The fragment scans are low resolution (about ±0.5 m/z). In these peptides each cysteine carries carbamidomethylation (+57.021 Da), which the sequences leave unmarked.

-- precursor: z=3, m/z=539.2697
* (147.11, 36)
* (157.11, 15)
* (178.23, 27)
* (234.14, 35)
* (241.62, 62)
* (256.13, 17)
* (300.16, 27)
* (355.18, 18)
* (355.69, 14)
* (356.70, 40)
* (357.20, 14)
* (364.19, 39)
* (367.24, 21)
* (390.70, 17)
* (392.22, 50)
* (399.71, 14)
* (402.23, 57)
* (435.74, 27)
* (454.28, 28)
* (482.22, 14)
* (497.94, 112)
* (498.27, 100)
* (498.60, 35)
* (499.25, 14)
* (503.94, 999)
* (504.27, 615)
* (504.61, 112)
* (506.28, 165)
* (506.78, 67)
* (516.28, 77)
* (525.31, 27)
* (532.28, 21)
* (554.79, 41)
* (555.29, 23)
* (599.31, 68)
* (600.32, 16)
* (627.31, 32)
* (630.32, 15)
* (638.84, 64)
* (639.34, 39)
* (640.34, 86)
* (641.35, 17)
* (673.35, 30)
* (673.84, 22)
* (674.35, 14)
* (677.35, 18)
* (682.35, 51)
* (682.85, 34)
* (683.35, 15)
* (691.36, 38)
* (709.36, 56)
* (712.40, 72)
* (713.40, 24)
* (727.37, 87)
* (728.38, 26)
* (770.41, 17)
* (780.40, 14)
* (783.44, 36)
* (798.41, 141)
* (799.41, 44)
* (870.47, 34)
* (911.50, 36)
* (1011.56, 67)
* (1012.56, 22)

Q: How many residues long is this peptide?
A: 13 residues long.

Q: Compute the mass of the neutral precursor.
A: With 1.00728 as the proton mass, (m/z − 1.00728) × 3 = 1614.787 Da.

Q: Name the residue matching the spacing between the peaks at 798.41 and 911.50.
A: The peaks are 113.09 apart, matching leucine or isoleucine (L/I) with residue mass 113.08.

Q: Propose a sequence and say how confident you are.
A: ELNFIT(+79.97)LTEIQSK
Estimated probability: 98%
Next best: none close

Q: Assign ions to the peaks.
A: 147.11 (y1) | 234.14 (y2) | 503.94 (b4) | 798.41 (b6) | 911.50 (b7) | 599.31 (b5-H2O) | 497.94 (b8-H2O^2+) | 600.32 (b5-H2O iso1) | 799.41 (b6 iso1)

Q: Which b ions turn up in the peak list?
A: b4, b6 and b7.

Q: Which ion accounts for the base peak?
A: Peak at m/z 503.94, assigned b4: the first 4 residues (ELNF), charge 1+.

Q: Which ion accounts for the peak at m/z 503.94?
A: Assignment for m/z 503.94: b4, i.e. the first 4 residues (ELNF), charge 1+.